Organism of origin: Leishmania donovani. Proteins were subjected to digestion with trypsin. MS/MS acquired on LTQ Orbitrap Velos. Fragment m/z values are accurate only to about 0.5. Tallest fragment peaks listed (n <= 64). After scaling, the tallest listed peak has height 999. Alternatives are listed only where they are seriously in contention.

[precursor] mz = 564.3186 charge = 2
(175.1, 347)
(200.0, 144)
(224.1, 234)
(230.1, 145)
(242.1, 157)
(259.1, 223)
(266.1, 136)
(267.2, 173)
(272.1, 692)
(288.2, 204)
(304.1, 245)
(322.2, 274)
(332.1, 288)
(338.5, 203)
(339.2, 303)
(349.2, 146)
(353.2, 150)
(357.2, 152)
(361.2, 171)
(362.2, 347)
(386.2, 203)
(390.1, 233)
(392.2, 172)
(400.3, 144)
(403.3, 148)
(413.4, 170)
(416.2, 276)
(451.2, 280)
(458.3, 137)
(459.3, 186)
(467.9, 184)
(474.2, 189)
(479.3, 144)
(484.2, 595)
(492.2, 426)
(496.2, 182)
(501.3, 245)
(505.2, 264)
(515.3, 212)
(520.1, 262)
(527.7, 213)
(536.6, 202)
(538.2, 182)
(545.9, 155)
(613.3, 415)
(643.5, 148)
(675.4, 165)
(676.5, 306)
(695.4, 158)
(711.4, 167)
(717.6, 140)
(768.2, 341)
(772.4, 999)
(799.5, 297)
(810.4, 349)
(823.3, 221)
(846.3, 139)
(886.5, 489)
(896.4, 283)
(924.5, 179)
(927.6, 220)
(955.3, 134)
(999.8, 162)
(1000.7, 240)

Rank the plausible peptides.
- KLNPC(+57.02)PLTGK | 0.99

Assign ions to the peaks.
224.1 is b2-H2O; 242.1 is b2; 288.2 is y3-NH3; 339.2 is b3-NH3; 515.3 is y5; 613.3 is b5; 675.4 is y6; 772.4 is y7; 823.3 is b7; 886.5 is y8; 924.5 is b8

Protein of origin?
fumarate reductase (NADH) (LdCL_350016700, A0A3Q8IJ78), residues 774 to 783; it is shared, with other genes numbering 2.

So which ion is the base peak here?
That peak, m/z 772.4, is y7: the last 7 residues (PCPLTGK), charge 1+.